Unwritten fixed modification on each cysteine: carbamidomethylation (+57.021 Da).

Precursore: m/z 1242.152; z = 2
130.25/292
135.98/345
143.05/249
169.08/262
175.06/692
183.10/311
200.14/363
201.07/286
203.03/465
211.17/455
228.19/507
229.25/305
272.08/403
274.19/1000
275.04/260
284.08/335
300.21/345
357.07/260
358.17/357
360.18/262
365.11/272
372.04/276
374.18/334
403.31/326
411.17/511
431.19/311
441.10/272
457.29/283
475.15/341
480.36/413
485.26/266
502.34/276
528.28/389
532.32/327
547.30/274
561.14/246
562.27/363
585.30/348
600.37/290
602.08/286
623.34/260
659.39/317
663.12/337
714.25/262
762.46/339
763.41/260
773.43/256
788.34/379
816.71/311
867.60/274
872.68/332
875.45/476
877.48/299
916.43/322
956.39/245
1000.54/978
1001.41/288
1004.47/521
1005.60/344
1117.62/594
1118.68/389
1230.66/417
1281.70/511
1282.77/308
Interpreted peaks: 175.06 y1 +R, 532.32 y4 +PFI, 1000.54 y8, 1281.70 y11 +PAL, 211.17 b2 +PL, 374.18 b3 +Y, 475.15 b4 +T, 659.39 b6 +AL, 457.29 b4-H2O, 528.28 b5-H2O, 183.10 a2, 135.98 imm(Y), 1001.41 y8 isotope, 1282.77 y11 isotope
Candidate sequences:
1. PLYTALDALDEPALPGQWPFIR, probability 90%
Modified residues: none
Share of listed intensity explained: 25%
Taxon: Mycolicibacterium smegmatis
Observed mass: 2482.289 Da
Residues the ladder does not order: P1-L2, A5-L6, D7-E11, P12-L14, P15-W18, P19-I21

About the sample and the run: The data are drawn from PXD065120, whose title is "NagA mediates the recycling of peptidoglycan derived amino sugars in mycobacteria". The sample comes from Mycolicibacterium smegmatis. Enzyme: trypsin. Acquisition was done on Orbitrap Fusion. Expect fragment mass errors of up to 0.5 m/z.